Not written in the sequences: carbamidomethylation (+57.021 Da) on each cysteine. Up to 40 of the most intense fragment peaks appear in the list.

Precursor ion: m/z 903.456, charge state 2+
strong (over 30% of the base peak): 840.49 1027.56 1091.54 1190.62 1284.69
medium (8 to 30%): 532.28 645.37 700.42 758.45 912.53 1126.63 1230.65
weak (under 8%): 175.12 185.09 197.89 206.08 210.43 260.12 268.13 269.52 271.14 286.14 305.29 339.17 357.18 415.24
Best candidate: TASPTSAVDAM[+15.9949]LLQQTR (confidence 99%)
Modifications: oxidation on M11 | Calculated mass: 1804.8989 Da | Share of listed intensity explained: 80% | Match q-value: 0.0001 | Observed mass: 1804.897 Da | Order not shown by the fragments: T1-S3, T5-A7, D9-M11, Q14-T16
Annotated peaks: 175.12 -> y1 +R; 532.28 -> y4 +QQT; 645.37 -> y5 +L; 758.45 -> y6 +L; 1091.54 -> y9 +DAM[+15.9949]; 1190.62 -> y10 +V; 260.12 -> b3 +TAS; 357.18 -> b4 +P; 912.53 -> y8-CH4SO; 1027.56 -> y9-CH4SO; 1126.63 -> y10-CH4SO; 1284.69 -> y12-CH4SO; 339.17 -> b4-H2O; 268.13 -> int. SPT-H2O; 286.14 -> int. SPT

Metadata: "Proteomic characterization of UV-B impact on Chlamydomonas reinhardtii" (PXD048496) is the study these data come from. Species of origin: Chlamydomonas reinhardtii. Digestion of the proteins employed trypsin. The instrument was Q Exactive HF.